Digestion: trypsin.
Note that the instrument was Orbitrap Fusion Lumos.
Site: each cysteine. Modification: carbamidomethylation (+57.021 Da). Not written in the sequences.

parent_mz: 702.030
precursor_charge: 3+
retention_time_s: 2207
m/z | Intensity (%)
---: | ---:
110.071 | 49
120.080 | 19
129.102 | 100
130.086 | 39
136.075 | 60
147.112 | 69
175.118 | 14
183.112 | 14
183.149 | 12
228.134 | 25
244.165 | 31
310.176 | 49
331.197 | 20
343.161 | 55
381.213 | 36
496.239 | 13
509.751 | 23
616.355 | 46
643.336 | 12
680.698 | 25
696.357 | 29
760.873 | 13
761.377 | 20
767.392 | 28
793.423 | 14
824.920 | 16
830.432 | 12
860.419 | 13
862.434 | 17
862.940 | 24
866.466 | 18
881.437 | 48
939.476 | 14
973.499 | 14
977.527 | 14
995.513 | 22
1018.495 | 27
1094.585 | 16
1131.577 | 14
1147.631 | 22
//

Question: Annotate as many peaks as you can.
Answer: 147.112 y1+, 310.176 y2+, 381.213 y3+, 496.239 y4+, 696.357 y6+, 767.392 y7+, 881.437 y8+, 1018.495 y9+, 509.751 y9++, 1131.577 y10+, 760.873 y13++, 824.920 y14++, 228.134 b2+, 343.161 b3+, 860.419 b7+, 973.499 b8+, 862.434 b15++, 129.102 y1-H2O+, 130.086 y1-NH3+, 680.698 prec-CH4SO+++, 110.071 immonium H, 136.075 immonium Y, 761.377 y13++ M+1, 862.940 b15++ M+1

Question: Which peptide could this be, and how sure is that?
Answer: LNDLKM[Oxidation]ELLHNASIDAYK (confidence 0.99)

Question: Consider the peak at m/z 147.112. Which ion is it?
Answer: Peak m/z 147.112 -> y1+: the last residue (K), charge 1+.

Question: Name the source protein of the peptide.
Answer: SIMPL domain-containing protein (CTM46_00955, A0A246EWB2), residues 172 to 189 (other genes whose proteins hold it: 12).

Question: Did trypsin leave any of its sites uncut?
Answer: n = 1; after K5.